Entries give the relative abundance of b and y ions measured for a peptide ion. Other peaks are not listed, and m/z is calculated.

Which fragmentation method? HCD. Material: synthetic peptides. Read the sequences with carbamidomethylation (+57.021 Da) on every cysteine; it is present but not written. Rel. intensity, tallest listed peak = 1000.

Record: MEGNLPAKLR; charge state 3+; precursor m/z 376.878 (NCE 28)
175.119 -- 70 y1
244.171 -- 10 y4²⁺
261.090 -- 70 b2
288.203 -- 70 y2
292.698 -- 330 y5²⁺
349.240 -- 70 y6²⁺
406.261 -- 20 y7²⁺
416.298 -- 80 y3
432.155 -- 20 b4
434.772 -- 320 y8²⁺
487.335 -- 150 y4
499.293 -- 320 y9²⁺
545.239 -- 10 b5
584.388 -- 1000 y5
697.472 -- 50 y6
811.515 -- 10 y7

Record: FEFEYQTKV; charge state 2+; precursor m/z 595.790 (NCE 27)
118.086 -- 20 y1
246.181 -- 100 y2
277.118 -- 920 b2
347.229 -- 120 y3
424.187 -- 90 b3
457.735 -- 90 y7²⁺
475.287 -- 70 y4
537.251 -- 20 b8²⁺
553.229 -- 60 b4
638.351 -- 270 y5
716.293 -- 20 b5
767.393 -- 220 y6
844.351 -- 20 b6
914.462 -- 1000 y7
945.399 -- 30 b7
1043.504 -- 150 y8

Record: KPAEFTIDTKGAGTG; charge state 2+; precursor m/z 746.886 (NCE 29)
226.155 -- 600 b2
234.108 -- 100 y3
297.192 -- 200 b3
362.167 -- 300 y5
426.235 -- 400 b4
490.262 -- 400 y6
573.303 -- 600 b5
591.310 -- 1000 y7
594.817 -- 300 b11²⁺
630.335 -- 600 b12²⁺
658.846 -- 200 b13²⁺
674.351 -- 400 b6
682.838 -- 700 y14²⁺
706.337 -- 500 y8
709.370 -- 300 b14²⁺
787.435 -- 400 b7
819.421 -- 300 y9
902.462 -- 900 b8
920.468 -- 400 y10
1003.509 -- 400 b9
1067.537 -- 400 y11
1131.604 -- 400 b10
1196.579 -- 200 y12
1267.616 -- 400 y13
1364.669 -- 300 y14

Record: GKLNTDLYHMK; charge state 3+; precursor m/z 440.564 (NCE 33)
147.113 -- 430 y1
186.124 -- 610 b2
208.110 -- 130 y3²⁺
257.653 -- 30 b5²⁺
278.153 -- 530 y2
289.641 -- 110 y4²⁺
299.208 -- 210 b3
315.166 -- 30 b6²⁺
346.183 -- 140 y5²⁺
403.697 -- 40 y6²⁺
413.251 -- 150 b4
415.212 -- 1000 y3
454.221 -- 70 y7²⁺
511.242 -- 60 y8²⁺
514.298 -- 100 b5
567.784 -- 40 y9²⁺
578.276 -- 950 y4
629.325 -- 380 b6
691.360 -- 470 y5
742.409 -- 80 b7
806.387 -- 340 y6
905.473 -- 40 b8
907.434 -- 280 y7
1021.477 -- 150 y8

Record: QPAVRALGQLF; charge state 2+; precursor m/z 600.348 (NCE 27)
166.086 -- 1000 y1
279.170 -- 886 y2
397.238 -- 229 b8²⁺
452.274 -- 257 y8²⁺
464.250 -- 57 y4
517.809 -- 143 b10²⁺
536.319 -- 57 y10²⁺
736.446 -- 57 b7
793.468 -- 114 b8
804.473 -- 143 y7
903.541 -- 86 y8
974.578 -- 371 y9
1071.631 -- 29 y10

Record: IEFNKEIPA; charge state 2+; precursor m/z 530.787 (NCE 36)
187.108 -- 1000 y2
243.134 -- 210 b2
300.192 -- 20 y3
504.245 -- 30 b4
557.329 -- 10 y5
632.340 -- 210 b5
761.383 -- 240 b6
874.467 -- 50 b7

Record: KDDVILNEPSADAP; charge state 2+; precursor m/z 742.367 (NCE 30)
187.108 -- 1000 y2
244.129 -- 20 b2
359.156 -- 10 b3
458.225 -- 40 b4
557.257 -- 90 y6
571.309 -- 120 b5
684.393 -- 80 b6
798.436 -- 30 b7
927.478 -- 120 b8
1297.627 -- 170 b12

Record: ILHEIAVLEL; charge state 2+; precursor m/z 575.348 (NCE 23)
132.102 -- 240 y1
261.145 -- 260 y2
364.234 -- 10 b3
374.229 -- 180 y3
388.737 -- 60 b7²⁺
445.279 -- 190 b8²⁺
473.297 -- 20 y4
493.277 -- 50 b4
509.800 -- 330 b9²⁺
606.361 -- 100 b5
677.398 -- 250 b6
776.466 -- 1000 b7
889.551 -- 750 b8
1018.593 -- 400 b9

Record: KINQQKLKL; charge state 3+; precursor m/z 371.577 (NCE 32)
132.102 -- 956 y1
242.186 -- 652 b2
260.197 -- 1000 y2
356.229 -- 304 b3
373.281 -- 217 y3
427.266 -- 130 b7²⁺
436.272 -- 304 y7²⁺
484.288 -- 217 b4
492.814 -- 87 y8²⁺
501.376 -- 391 y4
629.434 -- 174 y5
740.441 -- 391 b6
757.493 -- 130 y6
853.525 -- 130 b7
871.536 -- 565 y7

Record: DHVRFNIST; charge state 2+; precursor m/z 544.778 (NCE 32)
120.066 -- 180 y1
207.098 -- 180 y2
253.093 -- 440 b2
254.635 -- 10 b4²⁺
328.169 -- 40 b5²⁺
352.162 -- 70 b3
385.191 -- 1000 b6²⁺
418.735 -- 90 y7²⁺
441.733 -- 290 b7²⁺
485.249 -- 200 b8²⁺
487.264 -- 40 y8²⁺
508.263 -- 50 b4
655.331 -- 40 b5
737.394 -- 110 y6
769.374 -- 630 b6
836.462 -- 220 y7
882.458 -- 180 b7
969.490 -- 50 b8

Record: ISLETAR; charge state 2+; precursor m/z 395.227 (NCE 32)
175.119 -- 200 y1
201.123 -- 150 b2
246.156 -- 30 y2
347.204 -- 220 y3
476.246 -- 300 y4
589.330 -- 480 y5
676.362 -- 1000 y6

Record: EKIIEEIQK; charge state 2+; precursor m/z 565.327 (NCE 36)
147.113 -- 921 y1
258.145 -- 1000 b2
275.171 -- 529 y2
371.229 -- 667 b3
388.255 -- 412 y3
484.313 -- 78 b4
517.298 -- 392 y4
646.341 -- 529 y5
742.398 -- 98 b6
759.425 -- 843 y6
872.509 -- 510 y7

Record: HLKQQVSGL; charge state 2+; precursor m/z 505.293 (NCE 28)
132.102 -- 333 y1
189.123 -- 444 y2
251.150 -- 1000 b2
276.155 -- 667 y3
367.719 -- 889 b6²⁺
411.235 -- 778 b7²⁺
439.746 -- 556 b8²⁺
507.304 -- 222 b4
635.362 -- 444 b5
734.431 -- 1000 b6
759.436 -- 1000 y7
821.463 -- 222 b7
872.520 -- 667 y8